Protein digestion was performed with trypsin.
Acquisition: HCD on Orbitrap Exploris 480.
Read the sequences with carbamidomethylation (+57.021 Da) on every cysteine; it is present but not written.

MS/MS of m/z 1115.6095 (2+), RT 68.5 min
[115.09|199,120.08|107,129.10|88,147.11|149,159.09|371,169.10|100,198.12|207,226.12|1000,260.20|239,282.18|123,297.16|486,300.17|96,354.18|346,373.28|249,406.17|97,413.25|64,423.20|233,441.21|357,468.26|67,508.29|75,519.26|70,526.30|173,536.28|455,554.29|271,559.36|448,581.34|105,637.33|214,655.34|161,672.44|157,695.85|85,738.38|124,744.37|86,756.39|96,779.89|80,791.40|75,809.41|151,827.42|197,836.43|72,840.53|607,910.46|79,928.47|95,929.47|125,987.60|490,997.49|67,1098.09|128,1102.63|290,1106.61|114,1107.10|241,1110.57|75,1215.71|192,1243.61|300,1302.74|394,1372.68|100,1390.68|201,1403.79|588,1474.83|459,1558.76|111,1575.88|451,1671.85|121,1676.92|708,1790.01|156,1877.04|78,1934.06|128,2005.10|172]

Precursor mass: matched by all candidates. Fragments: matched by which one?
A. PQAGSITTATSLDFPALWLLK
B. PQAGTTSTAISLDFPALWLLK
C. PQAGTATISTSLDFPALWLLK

A fits best.

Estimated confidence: 0.99
Fragment assignments:
  226.12 b2
  1676.92 y15
  840.53 y7
  1403.79 y12
  987.60 y8
  297.16 b3
  1474.83 y13
  536.28 b6-H2O
  1575.88 y14
  559.36 y4
  1302.74 y11
  159.09 W immonium
  441.21 b5
  354.18 b4
  1243.61 b13
  1102.63 y9
  554.29 b6
  373.28 y3
  1107.10 precursor-NH3²⁺
  260.20 y2
  423.20 b5-H2O
  637.33 b7-H2O
  198.12 a2
  1390.68 b14
  827.42 b9
  1215.71 y10
  526.30 a6
  2005.10 y19
  655.34 b7
  672.44 y5
  1790.01 y16
  809.41 b9-H2O
  147.11 y1
  1934.06 y18
  738.38 b8-H2O
  282.18 internal PAL
  1671.85 b17
  1106.61 precursor-H2O²⁺
  1558.76 b16
  120.08 F immonium
  581.34 internal PALWL
  1372.68 b14-H2O
  169.10 internal PA
  756.39 b8
  300.17 internal LW
  928.47 b10
  129.10 y1-H2O
  910.46 b10-H2O
  1877.04 y17
  1110.57 b12-H2O
  468.26 internal PALW
  997.49 b11-H2O
  413.25 internal LWL